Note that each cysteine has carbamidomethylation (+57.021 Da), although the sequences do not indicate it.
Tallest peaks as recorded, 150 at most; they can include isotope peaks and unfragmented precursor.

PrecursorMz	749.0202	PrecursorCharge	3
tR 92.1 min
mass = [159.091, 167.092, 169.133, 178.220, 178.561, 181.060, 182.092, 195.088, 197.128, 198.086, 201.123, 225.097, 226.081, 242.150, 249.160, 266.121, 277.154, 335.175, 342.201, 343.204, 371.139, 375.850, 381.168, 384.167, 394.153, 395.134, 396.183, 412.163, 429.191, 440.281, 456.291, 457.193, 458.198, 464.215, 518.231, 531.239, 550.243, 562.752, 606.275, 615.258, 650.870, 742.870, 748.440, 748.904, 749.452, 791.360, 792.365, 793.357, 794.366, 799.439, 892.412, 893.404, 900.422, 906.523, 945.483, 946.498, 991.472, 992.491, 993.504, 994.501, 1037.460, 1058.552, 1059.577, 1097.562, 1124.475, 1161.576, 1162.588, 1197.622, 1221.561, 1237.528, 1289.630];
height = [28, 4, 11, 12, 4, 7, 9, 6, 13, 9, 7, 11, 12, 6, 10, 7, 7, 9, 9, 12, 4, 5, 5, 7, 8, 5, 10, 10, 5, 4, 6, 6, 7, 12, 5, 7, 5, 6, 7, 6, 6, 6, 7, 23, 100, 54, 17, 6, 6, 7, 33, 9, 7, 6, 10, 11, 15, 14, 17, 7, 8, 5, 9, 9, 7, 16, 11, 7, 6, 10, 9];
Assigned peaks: [(335.175, "y3 +GMK"), (464.215, "y4 +E"), (791.360, "y7 +PTE"), (396.183, "y7++"), (892.412, "y8 +T"), (991.472, "y9 +V"), (1161.576, "y11 +GL"), (1289.630, "y12 +Q"), (429.191, "b3 +QNW"), (900.422, "y16-NH3++"), (225.097, "b2-H2O"), (226.081, "b2-NH3"), (412.163, "b3-NH3"), (1124.475, "b9-NH3"), (381.168, "int(WGH)"), (457.193, "int(PTEE)"), (159.091, "immonium W"), (792.365, "y7 isotope"), (1162.588, "y11 isotope")]
Candidates, best first:
1. QNWFWGHQGLVTPTEEGMK: 90%
PTMs: none
Precursor mass error: -1.5 ppm
Share of listed intensity explained: 36%
Backbone bonds with an ion: 8 of 18
Species: Homo sapiens
Order not fixed by the main ion series: Q1-W3, F4-H7, G9-L10, P13-E15, G17-K19

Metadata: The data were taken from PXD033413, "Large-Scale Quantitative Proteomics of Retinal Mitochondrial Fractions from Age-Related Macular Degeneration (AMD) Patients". The biological source of the sample is Homo sapiens. Conditions of this sample: material: retinal pigment epithelium, organelle-enriched fraction; clinical group: early AMD (Minnesota Grading System stage 2). Proteolytic enzyme: trypsin. The data come from Orbitrap Fusion Lumos.